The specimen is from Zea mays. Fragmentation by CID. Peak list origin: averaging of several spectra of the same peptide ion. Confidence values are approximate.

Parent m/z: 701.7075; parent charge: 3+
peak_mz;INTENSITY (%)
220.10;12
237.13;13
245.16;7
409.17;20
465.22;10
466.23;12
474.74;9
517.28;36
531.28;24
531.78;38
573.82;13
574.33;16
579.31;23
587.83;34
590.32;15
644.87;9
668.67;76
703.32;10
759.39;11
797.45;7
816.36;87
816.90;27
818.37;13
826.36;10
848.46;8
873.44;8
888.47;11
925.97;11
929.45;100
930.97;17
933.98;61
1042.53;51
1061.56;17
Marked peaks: y7 816.36, y8 +L 929.45, y8^2+ 465.22, y9 +L 1042.53, y17^2+ 933.98, y18^3+ +H 668.67, b2 +VH 237.13, b4 +GD 409.17, b9^2+ 474.74, b10 +I 1061.56, b10^2+ 531.28, b11^2+ +L 587.83, b14^2+ +LDD 759.39, b15^2+ +D 816.90, b16^2+ +L 873.44, b9-NH3^2+ 466.23, b11-NH3^2+ 579.31
Best hit: VHGDIKPSNILLDDDLNPK
Chance of being right: 99%
Calculated monoisotopic mass: 2102.1008 Da